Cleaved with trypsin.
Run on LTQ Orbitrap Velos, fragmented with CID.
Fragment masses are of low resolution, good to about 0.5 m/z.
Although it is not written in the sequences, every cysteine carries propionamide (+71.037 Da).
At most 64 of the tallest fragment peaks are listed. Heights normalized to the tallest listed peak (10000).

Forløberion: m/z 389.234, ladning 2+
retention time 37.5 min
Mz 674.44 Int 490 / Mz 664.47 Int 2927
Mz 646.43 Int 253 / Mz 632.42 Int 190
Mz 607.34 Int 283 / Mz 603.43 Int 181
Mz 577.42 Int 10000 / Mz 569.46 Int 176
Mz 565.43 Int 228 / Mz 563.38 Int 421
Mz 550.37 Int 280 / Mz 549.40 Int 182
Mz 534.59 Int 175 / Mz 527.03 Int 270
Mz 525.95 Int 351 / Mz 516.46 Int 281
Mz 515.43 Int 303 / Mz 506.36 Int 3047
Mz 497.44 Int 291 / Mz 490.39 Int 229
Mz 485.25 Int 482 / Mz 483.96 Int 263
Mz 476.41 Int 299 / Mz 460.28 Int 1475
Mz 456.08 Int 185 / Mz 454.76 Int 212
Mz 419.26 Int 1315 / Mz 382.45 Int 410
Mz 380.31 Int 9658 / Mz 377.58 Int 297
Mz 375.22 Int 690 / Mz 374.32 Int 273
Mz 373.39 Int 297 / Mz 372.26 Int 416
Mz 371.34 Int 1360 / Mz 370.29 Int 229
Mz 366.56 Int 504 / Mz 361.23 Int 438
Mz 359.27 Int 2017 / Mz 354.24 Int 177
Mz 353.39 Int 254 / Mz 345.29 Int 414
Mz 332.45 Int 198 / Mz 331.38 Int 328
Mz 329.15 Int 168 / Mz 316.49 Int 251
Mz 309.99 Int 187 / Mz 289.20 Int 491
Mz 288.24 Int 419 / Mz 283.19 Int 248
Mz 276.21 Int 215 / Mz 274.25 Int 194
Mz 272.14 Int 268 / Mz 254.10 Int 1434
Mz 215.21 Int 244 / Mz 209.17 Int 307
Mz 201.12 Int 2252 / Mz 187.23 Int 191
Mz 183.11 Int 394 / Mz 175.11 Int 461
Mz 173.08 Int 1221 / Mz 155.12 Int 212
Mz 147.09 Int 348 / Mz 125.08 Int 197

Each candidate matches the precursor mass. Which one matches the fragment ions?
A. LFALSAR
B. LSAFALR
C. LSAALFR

B, sequence LSAFALR. Matched b and y ions per candidate: 4 for A, 14 for B and 11 for C.

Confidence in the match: confident
Fragment annotation:
* 173.08 = a2
* 175.11 = y1
* 183.11 = b2-H2O
* 201.12 = b2
* 254.10 = b3-H2O
* 272.14 = b3
* 288.24 = y2
* 359.27 = y3
* 380.31 = p-H2O^2
* 419.26 = b4
* 490.39 = b5
* 506.36 = y4
* 577.42 = y5
* 646.43 = y6-H2O
* 664.47 = y6